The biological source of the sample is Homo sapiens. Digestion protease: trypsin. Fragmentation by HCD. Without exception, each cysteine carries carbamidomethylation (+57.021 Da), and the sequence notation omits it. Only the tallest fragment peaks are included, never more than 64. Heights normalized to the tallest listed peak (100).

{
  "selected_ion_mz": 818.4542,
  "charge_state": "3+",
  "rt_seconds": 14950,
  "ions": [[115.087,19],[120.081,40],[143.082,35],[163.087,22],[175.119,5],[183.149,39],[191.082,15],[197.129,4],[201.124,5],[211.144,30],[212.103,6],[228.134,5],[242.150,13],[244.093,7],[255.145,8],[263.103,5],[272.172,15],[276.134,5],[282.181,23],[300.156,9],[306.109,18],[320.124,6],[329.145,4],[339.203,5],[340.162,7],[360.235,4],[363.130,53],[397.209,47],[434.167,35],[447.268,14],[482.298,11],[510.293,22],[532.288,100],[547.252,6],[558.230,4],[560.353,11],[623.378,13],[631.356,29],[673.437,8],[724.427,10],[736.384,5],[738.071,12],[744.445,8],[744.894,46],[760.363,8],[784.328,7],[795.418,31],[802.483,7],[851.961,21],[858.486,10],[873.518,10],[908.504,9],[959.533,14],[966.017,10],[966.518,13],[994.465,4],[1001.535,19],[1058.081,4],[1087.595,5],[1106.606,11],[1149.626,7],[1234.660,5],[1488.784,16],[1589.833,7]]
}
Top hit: [Carbamyl]-VVPLADIITPNQFEAELLSGRK
Estimated probability: 99%
Explained intensity: 49%
Protein match: Pyridoxal kinase (PDXK, O00764)
Measured neutral mass: 2452.341 Da
Stretches of unproven order: P10-Q12, F13-E14, G20-K22
Annotation:
397.209 → int PLAD
744.894 → y13^2
120.081 → immonium F
143.082 → b1
795.418 → y14^2
282.181 → int PLA
510.293 → int PLADI
851.961 → y15^2
115.087 → a1
1001.535 → y18^2
1488.784 → y13
447.268 → y4
242.150 → b2
966.518 → y17^2 iso1
623.378 → int PLADII
738.071 → y20^3
1106.606 → y20^2
560.353 → y5
873.518 → y8
966.017 → y17^2
908.504 → y16^2
300.156 → int LAD
673.437 → y6
1149.626 → y10
802.483 → y7
340.162 → int PNQ
1589.833 → y14
736.384 → y13-NH3^2
339.203 → b3
1058.081 → y19^2
360.235 → y3